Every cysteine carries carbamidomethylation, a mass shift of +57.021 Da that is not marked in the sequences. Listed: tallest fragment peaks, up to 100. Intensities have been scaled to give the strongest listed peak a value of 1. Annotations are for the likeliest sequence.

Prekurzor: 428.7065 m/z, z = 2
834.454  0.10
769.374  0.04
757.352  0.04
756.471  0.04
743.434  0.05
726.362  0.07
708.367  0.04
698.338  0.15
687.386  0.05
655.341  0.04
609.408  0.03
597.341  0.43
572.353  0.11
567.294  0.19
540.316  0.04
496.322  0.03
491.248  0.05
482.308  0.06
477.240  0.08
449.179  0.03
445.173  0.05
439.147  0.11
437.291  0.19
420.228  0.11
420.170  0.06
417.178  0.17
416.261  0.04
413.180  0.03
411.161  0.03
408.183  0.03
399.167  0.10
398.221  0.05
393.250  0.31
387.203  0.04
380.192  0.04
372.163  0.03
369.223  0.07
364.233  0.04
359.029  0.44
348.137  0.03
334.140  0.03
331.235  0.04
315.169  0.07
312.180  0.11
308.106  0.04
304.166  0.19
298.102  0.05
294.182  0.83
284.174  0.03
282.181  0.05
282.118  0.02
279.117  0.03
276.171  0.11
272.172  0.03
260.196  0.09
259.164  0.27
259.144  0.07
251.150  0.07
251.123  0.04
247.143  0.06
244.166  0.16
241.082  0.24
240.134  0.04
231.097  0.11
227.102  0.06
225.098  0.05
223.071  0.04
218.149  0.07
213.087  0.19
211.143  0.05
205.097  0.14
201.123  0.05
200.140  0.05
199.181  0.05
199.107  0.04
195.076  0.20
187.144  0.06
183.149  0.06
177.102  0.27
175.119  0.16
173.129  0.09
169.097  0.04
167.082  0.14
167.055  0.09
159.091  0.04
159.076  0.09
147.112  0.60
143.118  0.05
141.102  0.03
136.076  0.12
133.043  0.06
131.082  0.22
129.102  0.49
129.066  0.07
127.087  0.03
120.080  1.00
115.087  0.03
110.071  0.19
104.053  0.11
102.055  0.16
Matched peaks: y1+ 147.112, y2+ 260.196, y3+ 420.228, y4+ 567.294, y5+ 698.338, y6+ 769.374, b2+ 159.076, y1-H2O+ 129.102, a2+ 131.082, int(MFC) 439.147, imm M 104.053, imm F 120.080, imm C(cam) 133.043
Top candidate: SAMFCLK (confident)
Modifications: only the fixed ones; Calculated mass: 855.3983 Da; Explained intensity: 28%; Protein match: Sperm-associated antigen 6 (g.19714, A0A1B6F7E2); Residues: 102-108; Neutral mass: 855.398 Da; Residues the ladder does not order: none

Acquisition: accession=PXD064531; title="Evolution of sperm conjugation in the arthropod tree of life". Proteins were proteolysed with trypsin. Recorded on Orbitrap Fusion Lumos.